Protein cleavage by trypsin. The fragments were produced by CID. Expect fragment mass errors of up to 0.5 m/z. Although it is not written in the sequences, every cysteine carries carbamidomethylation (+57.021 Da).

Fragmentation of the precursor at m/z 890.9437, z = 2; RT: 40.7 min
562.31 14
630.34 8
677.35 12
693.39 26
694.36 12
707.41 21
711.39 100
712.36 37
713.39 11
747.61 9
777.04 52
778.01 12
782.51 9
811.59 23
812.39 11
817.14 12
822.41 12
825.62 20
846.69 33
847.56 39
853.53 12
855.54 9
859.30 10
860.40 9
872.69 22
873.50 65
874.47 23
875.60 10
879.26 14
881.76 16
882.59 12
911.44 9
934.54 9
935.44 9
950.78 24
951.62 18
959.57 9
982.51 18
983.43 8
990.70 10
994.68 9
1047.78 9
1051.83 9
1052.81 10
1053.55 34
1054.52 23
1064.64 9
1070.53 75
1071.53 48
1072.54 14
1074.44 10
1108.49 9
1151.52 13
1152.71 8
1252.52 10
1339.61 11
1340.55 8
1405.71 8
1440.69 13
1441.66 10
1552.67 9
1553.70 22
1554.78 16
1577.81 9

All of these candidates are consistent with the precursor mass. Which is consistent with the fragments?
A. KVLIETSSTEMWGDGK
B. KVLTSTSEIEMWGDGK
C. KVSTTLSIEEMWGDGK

Final answer: B, KVLTSTSEIEMWGDGK. Matched b and y ions by option: 9 for A, 16 for B and 12 for C.

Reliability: 99%
Assignments: 562.31 y5; 630.34 b6; 693.39 y6; 694.36 y6 M+1; 822.41 y7; 846.69 b8; 935.44 y8; 959.57 b9; 1064.64 y9; 1070.53 b10-18; 1071.53 b10-18 M+1; 1151.52 y10; 1152.71 y10 M+1; 1252.52 y11; 1339.61 y12; 1340.55 y12 M+1; 1405.71 b12; 1440.69 y13; 1441.66 y13 M+1; 1553.70 y14; 1554.78 y14 M+1; 1577.81 b14